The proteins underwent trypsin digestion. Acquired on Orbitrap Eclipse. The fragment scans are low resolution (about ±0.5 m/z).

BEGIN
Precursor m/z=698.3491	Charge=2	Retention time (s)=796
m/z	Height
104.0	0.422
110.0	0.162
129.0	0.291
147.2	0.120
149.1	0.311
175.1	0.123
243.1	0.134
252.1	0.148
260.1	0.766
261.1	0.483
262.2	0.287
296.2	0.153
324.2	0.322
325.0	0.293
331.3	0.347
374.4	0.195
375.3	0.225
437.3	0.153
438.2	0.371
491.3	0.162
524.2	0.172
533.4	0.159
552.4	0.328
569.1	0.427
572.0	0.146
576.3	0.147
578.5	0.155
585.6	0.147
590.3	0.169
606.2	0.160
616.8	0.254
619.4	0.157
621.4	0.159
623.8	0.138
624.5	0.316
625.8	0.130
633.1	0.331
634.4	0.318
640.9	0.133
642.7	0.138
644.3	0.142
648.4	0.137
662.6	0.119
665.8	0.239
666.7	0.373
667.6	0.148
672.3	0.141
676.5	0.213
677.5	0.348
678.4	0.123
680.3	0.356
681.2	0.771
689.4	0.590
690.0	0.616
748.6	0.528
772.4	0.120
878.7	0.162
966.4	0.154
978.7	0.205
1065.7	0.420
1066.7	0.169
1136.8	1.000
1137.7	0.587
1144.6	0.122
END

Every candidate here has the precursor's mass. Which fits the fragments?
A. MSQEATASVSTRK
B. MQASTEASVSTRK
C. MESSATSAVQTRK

Answer: B, MQASTEASVSTRK.

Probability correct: 99%
Peak identities:
y(1): 147.2
y(5): 590.3
y(6): 677.5
y(7): 748.6
y(9): 978.7
y(10): 1065.7
y(10)^2+: 533.4
y(11): 1136.8
y(11)^2+: 569.1
y(12)^2+: 633.1
b(2): 260.1
b(3): 331.3
b(6): 648.4
b(2)-NH3: 243.1
y(4) or a(5): 491.3
precursor-H2O^2+: 689.4
y(6) M+1: 678.4
y(10) M+1: 1066.7
y(11) M+1: 1137.7